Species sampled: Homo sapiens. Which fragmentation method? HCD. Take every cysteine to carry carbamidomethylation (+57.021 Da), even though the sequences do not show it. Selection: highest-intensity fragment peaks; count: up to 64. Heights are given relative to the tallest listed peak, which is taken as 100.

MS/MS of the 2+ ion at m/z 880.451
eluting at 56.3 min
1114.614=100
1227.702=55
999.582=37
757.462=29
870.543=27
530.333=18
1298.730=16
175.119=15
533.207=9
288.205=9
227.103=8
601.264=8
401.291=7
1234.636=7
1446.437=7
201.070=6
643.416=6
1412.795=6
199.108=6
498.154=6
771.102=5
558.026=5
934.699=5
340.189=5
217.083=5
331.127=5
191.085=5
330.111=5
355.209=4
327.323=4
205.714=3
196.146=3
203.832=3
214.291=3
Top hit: MSENALDELNIELLR
Estimated confidence: 99%
Competing matches: none
Mods: none
Molecular formula: C74H126N20O27S
Monoisotopic mass: 1758.8822 Da
Bonds covered: 12 of 14
Protein's organism: Homo sapiens
Observed mass: 1758.887 Da
Order not shown by the fragments: M1-E3
Peak annotations: 175.119 y1, 288.205 y2, 401.291 y3, 530.333 y4, 643.416 y5, 757.462 y6, 870.543 y7, 999.582 y8, 1114.614 y9, 1227.702 y10, 1298.730 y11, 1412.795 y12, 533.207 b5, 201.070 b2-H2O, 330.111 b3-H2O, 191.085 a2, 217.083 int. SE, 331.127 int. SEN